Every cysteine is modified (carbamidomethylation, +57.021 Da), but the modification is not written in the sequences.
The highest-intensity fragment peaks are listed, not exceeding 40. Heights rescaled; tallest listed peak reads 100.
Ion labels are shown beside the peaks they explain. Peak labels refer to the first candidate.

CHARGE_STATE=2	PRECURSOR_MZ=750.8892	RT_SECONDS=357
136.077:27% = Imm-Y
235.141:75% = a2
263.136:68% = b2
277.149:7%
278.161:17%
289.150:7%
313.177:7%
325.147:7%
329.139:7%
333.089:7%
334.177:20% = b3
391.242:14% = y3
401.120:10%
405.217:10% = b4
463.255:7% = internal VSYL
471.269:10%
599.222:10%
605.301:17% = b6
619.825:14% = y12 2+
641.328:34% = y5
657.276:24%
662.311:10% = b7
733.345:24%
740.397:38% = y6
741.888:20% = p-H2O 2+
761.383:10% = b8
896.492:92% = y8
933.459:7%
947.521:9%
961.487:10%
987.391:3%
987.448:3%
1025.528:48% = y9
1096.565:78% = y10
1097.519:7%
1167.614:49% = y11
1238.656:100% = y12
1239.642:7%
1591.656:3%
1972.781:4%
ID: YVAAAEGVVSYLMK
Confidence in the match: near certain, 99%
Also possible: nothing close
Mods: none; Intensity explained: 79%; Observed mass: 1499.764 Da; Residues whose order the peaks leave open: Y1-V2, S10-Y11, L12-K14

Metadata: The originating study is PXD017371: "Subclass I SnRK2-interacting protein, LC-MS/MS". Source organism: Arabidopsis thaliana. Subclass I SnRK2-GFP or GFP-only expressing Arabidopsis seedlings were treated with mannitol and immunoprecipitated with anti-GFP beads to find interacting proteins. Identified by LC-MS/MS, with GFP-only plants as the control for nonspecific binders. The protease used was trypsin. Spectra were acquired on TripleTOF 5600.